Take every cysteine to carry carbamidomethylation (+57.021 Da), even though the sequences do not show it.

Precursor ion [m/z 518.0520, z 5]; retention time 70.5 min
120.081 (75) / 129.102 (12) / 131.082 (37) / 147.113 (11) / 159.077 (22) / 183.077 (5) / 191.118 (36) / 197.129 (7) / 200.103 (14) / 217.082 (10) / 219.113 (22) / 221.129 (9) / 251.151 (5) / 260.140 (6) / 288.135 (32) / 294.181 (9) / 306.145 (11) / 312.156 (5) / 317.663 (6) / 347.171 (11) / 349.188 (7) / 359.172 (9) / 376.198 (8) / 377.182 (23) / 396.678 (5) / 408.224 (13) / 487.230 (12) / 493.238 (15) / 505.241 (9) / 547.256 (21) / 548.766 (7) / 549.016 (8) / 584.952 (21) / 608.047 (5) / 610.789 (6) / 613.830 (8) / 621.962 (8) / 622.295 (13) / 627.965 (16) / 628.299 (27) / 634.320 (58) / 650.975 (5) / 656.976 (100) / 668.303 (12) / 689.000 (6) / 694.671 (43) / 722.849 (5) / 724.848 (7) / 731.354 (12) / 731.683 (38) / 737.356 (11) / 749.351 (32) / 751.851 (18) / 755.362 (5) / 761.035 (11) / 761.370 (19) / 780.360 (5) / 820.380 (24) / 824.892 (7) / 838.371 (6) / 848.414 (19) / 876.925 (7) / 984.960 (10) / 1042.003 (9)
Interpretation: GTFAQLSELHCDKLHVDPENFK selected as M+1 - tentative, 60% / GTFAQ[Deamidated]LSELHCDKLHVDPENFK - doubtful, 30%
Observed mass: 2585.224 Da (M+1 peak)
Assignments (top candidate): 147.113: y1 +K, 294.181: y2 +F, 408.224: y3 +N, 634.320: y5 +PE, 317.663: y5^2, 749.351: y6 +D, 848.414: y7 +V, 493.238: y8^2 +H, 613.830: y10^2 +KL, 159.077: b2 +GT, 306.145: b3 +F, 377.182: b4 +A, 505.241: b5 +Q, 129.102: y1-18, 288.135: b3-18, 359.172: b4-18, 487.230: b5-18, 131.082: a2, 349.188: a4, 312.156: internal VDP, 347.171: internal FAQ, 120.081: immonium F

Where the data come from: In terms of species, the sample is from Homo sapiens. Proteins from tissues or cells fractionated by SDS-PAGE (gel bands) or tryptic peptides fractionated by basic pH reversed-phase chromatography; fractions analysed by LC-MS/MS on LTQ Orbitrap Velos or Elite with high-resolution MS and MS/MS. The sample: clinical group: histologically normal; time: fetal; material: liver; extract: basic reversed-phase peptide fractionation; method: basic reversed-phase fractionation, LTQ Orbitrap Elite; fraction: 13. Digestion of the proteins employed trypsin. The peptide ions were fragmented by HCD.